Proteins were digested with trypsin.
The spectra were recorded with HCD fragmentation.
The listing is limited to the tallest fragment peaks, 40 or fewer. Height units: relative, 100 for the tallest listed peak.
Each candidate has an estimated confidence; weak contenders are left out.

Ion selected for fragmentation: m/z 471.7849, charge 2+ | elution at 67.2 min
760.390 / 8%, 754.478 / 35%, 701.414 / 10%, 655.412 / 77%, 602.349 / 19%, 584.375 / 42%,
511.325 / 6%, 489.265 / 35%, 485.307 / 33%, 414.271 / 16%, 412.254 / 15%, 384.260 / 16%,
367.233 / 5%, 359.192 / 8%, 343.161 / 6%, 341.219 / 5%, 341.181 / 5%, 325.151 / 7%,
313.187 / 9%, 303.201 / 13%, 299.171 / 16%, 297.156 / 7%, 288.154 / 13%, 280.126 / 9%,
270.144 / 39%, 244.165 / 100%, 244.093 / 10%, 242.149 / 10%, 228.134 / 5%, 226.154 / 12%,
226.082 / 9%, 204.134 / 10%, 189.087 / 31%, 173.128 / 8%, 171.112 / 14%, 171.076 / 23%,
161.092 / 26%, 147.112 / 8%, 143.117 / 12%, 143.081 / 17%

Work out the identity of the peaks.
147.112 is y1 +K; 244.165 is y2 +P; 414.271 is y4 +GL; 485.307 is y5 +A; 584.375 is y6 +V; 655.412 is y7 +A; 754.478 is y8 +V; 189.087 is b2 +ST; 288.154 is b3 +V; 359.192 is b4 +A; 226.154 is y2-H2O; 171.076 is b2-H2O; 270.144 is b3-H2O; 341.181 is b4-H2O; 161.092 is a2; 143.117 is VA-CO internal; 171.112 is VA internal; 228.134 is VAG internal; 242.149 is AVA internal; 299.171 is AVAG internal; 341.219 is VAVA internal

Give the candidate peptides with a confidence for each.
- STVAVAGLPK (0.99)
Further peaks fit a co-eluting peptide: ENVLGEVGK [z=2] - 204.134 is y2; 244.093 is b2; 303.201 is y3; 343.161 is b3; 489.265 is y5; 602.349 is y6; 701.414 is y7